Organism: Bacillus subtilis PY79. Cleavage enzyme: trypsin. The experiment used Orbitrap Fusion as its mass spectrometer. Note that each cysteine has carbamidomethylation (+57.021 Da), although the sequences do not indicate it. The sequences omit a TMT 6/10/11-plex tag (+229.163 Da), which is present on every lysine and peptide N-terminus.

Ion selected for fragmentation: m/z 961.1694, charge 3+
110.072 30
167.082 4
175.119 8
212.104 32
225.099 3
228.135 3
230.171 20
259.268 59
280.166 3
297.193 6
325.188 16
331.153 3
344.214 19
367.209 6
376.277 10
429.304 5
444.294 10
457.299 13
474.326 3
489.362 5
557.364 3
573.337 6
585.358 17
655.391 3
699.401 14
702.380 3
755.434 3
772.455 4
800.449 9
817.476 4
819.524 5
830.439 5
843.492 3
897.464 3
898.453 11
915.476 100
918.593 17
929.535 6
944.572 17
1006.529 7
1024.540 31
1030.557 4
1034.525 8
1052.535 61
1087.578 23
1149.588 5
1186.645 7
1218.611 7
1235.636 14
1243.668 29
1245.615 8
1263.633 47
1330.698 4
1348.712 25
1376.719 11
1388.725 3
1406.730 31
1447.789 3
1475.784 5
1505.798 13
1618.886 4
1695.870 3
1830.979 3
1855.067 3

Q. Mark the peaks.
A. 175.119 (y1 +R) | 444.294 (y4 +VGL) | 573.337 (y5 +E) | 702.380 (y6 +E) | 830.439 (y7 +Q) | 1030.557 (y9 +TV) | 1087.578 (y10 +G) | 1186.645 (y11 +V) | 1243.668 (y12 +G) | 1406.730 (y13 +Y) | 1505.798 (y14 +V) | 1618.886 (y15 +I) | 344.214 (b1 +N) | 457.299 (b2 +L) | 585.358 (b3 +Q) | 699.401 (b4 +N) | 800.449 (b5 +T) | 915.476 (b6 +D) | 1052.535 (b7 +H) | 1149.588 (b8 +P) | 1263.633 (b9 +N) | 1376.719 (b10 +I) | 1475.784 (b11 +V) | 1695.870 (b13 +YG) | 1388.725 (y13-H2O) | 897.464 (b6-H2O) | 898.453 (b6-NH3) | 1034.525 (b7-H2O) | 1245.615 (b9-H2O) | 429.304 (a2) | 557.364 (a3) | 772.455 (a5) | 1024.540 (a7) | 1235.636 (a9) | 1447.789 (a11) | 212.104 (PN internal) | 228.135 (NI internal) | 325.188 (PNI internal) | 110.072 (imm. H) | 230.171 (cleaved tag)

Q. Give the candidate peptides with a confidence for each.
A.
1) NLQNTDHPNIVYGVGTVQEEVGLR (prob. 0.99)

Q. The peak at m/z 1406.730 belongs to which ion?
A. The ion at m/z 1406.730 is y13, corresponding to the last 13 residues (YGVGTVQEEVGLR), charge 1+.